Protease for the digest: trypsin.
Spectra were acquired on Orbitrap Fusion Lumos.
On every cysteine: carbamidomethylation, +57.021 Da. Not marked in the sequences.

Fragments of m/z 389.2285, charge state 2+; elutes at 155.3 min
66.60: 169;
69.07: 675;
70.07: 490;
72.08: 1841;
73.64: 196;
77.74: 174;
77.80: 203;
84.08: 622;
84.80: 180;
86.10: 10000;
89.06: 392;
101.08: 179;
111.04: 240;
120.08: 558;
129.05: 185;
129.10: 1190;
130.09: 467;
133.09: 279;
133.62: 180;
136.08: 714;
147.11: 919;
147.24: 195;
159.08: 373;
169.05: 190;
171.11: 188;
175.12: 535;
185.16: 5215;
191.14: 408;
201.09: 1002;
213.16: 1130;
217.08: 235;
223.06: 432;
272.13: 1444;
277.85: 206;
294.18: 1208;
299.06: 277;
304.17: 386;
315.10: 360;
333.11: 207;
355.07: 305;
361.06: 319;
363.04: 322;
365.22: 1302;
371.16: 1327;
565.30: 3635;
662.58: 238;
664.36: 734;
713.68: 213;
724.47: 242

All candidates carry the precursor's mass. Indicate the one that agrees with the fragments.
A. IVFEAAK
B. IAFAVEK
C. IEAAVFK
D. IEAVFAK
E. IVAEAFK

E, namely IVAEAFK. Matched b and y ions by option: 4 for A, 2 for B, 3 for C, 3 for D and 6 for E.

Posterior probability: 0.90
Matched peaks:
147.11 → y1
294.18 → y2
365.22 → y3
565.30 → y5
664.36 → y6
213.16 → b2
129.10 → y1-H2O
130.09 → y1-NH3
185.16 → a2
171.11 → int. VA
201.09 → int. AE
272.13 → int. AEA
72.08 → imm(V)
84.08 → imm(K-NH3)
86.10 → imm(L/I)
120.08 → imm(F)